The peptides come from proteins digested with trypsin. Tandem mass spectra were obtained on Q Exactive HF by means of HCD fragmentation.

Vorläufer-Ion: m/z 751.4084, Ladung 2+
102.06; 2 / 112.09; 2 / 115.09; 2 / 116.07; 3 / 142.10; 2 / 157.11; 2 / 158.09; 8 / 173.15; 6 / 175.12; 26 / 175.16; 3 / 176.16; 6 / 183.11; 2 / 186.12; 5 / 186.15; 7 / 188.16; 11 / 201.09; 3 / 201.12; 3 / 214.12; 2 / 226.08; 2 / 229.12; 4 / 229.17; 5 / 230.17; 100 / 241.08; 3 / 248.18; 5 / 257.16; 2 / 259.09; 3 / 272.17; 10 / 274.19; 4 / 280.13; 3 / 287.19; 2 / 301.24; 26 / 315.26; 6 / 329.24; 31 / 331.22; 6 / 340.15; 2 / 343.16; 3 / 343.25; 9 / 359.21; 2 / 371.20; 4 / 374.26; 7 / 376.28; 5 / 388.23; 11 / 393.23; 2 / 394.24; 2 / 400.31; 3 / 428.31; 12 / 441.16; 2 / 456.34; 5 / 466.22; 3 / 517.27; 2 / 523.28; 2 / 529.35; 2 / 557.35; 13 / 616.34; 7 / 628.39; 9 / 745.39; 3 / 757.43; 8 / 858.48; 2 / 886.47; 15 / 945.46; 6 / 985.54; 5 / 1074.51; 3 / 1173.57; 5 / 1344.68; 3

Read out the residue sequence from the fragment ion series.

Taking the precursor at m/z 751.4084 with its charge of 2+, we get a neutral mass of 1500.802 Da.

The y ladder begins at 19.018 (water plus a proton) and is read from the C-terminus:
y1 175.12: +156.10 = R
y2 274.19: +99.07 = V
y3 388.23: +114.04 = N
y4 517.27: +129.04 = E
y5 616.34: +99.07 = V
y6 745.39: +129.05 = E
y8 945.46: +200.07 = tentatively A + E, order unknown
y9 1074.51: +129.05 = E
y10 1173.57: +99.06 = V
MH+ - last y ion: 328.24 = V with the terminal +229.16

With a proton (1.007) as the starting point, the b ladder from the N-terminus reads:
b1 329.24: +328.23 = V with the terminal +229.16
b2 428.31: +99.07 = V
b3 557.35: +129.04 = E
b4 628.39: +71.04 = A
b5 757.43: +129.04 = E
b6 886.47: +129.04 = E
b7 985.54: +99.07 = V

The matched sequence, (tmt)-VVEAEEVENVR, has a theoretical mass of 1500.799 Da.

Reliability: secure
Peak identities: 175.12 y1; 274.19 y2; 388.23 y3; 517.27 y4; 616.34 y5; 745.39 y6; 945.46 y8; 1074.51 y9; 1173.57 y10; 329.24 b1; 428.31 b2; 557.35 b3; 628.39 b4; 757.43 b5; 886.47 b6; 985.54 b7; 157.11 y1-H2O; 158.09 y1-NH3; 257.16 y2-NH3; 371.20 y3-NH3; 301.24 a1; 400.31 a2; 529.35 a3; 858.48 a6; 186.12 internal NV-CO; 201.09 internal EA; 201.12 internal VE-CO; 214.12 internal NV; 229.12 internal VE; 241.08 internal EE-H2O; 259.09 internal EE; 343.16 internal VEN; 102.06 immonium E; 112.09 immonium R-NH3; 230.17 whole tag